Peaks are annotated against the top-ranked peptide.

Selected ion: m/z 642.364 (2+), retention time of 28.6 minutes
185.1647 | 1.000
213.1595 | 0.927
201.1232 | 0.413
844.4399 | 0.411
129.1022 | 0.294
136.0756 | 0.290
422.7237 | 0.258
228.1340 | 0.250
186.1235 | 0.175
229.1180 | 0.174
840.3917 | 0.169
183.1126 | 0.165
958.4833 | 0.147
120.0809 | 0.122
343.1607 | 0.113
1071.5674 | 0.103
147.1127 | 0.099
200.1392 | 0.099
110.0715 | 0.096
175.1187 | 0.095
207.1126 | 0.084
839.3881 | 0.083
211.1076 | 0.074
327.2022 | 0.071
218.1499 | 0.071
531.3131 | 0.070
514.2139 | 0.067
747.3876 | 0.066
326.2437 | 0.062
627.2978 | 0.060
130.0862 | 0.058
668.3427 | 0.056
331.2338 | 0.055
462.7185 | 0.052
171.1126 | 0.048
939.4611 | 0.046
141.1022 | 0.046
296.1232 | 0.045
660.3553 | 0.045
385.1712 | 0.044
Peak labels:
147.11,y1 +K
218.15,y2 +A
331.23,y3 +L
531.31,y5 +AE
660.36,y6 +E
747.39,y7 +S
844.44,y8 +P
422.72,y8(2+)
958.48,y9 +N
1071.57,y10 +I
213.16,b2 +IV
326.24,b3 +I
129.10,y1-H2O
130.09,y1-NH3
200.14,y2-H2O
201.12,y2-NH3
185.16,a2
228.13,internal-IN
327.20,internal-VIN
385.17,internal-PSEA
514.21,internal-PSEAE
627.30,internal-PSEAEL
Proposed peptide: IVINPSEAELAK [99%]
Molecular formula: C57H98N14O19 | Calculated mass: 1282.7133 Da | Share of listed intensity explained: 71% | Cleavages seen: 9 of 11 | Protein's organism: Aliivibrio salmonicida | Observed mass: 1282.713 Da

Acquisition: Species sampled: Aliivibrio salmonicida LFI1238. Protein cleavage by trypsin. These are HCD spectra acquired on Q Exactive.